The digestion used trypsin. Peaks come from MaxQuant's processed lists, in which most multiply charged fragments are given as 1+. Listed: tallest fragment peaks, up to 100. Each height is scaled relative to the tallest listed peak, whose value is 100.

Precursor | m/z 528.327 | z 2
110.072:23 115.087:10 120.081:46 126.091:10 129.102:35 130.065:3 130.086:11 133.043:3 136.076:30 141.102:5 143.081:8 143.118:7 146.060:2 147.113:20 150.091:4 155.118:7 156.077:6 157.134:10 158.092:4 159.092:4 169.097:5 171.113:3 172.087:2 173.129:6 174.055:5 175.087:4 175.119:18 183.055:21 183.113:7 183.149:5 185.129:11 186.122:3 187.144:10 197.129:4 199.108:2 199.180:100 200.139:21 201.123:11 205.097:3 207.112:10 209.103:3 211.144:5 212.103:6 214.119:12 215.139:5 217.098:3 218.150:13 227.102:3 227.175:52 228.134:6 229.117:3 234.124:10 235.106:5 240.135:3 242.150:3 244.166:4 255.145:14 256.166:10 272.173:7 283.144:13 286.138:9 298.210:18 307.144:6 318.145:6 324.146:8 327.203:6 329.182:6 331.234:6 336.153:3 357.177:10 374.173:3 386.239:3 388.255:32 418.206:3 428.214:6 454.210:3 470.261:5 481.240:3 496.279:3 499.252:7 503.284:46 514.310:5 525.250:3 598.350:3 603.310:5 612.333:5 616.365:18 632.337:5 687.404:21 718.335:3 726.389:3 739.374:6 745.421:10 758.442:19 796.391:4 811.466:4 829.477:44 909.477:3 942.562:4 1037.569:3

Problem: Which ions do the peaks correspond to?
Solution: 147.11: y1 +K; 218.15: y2 +A; 331.23: y3 +L; 388.26: y4 +G; 503.28: y5 +N(deam); 616.37: y6 +L; 687.40: y7 +A; 758.44: y8 +A; 829.48: y9 +A; 942.56: y10 +L; 227.18: b2 +LL; 298.21: b3 +A; 129.10: y1-18; 130.09: y1-17; 200.14: y2-18; 201.12: y2-17; 199.18: a2; 115.09: AA-28 internal; 143.08: AA internal; 143.12: GL-28 internal; 157.13: LA-28 internal; 171.11: GL internal; 185.13: LA internal; 214.12: AAA internal; 229.12: LN(deam) internal; 242.15: GLA internal; 256.17: LAA internal; 286.14: LN(deam)G internal; 327.20: LAAA internal; 357.18: ALN(deam)G internal

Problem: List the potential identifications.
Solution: LLAAALN(deam)GLAK
Certainty: secure
Lower-ranked matches: none

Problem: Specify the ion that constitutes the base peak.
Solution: mz=199.180; ion=a2; description=the first 2 residues (LL), charge 1+, minus CO

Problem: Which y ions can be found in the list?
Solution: y1, y2, y3, y4, y5, y6, y7, y8, y9 and y10.

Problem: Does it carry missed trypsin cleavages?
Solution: Missed cleavages: none.

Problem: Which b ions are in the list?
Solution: b2 and b3.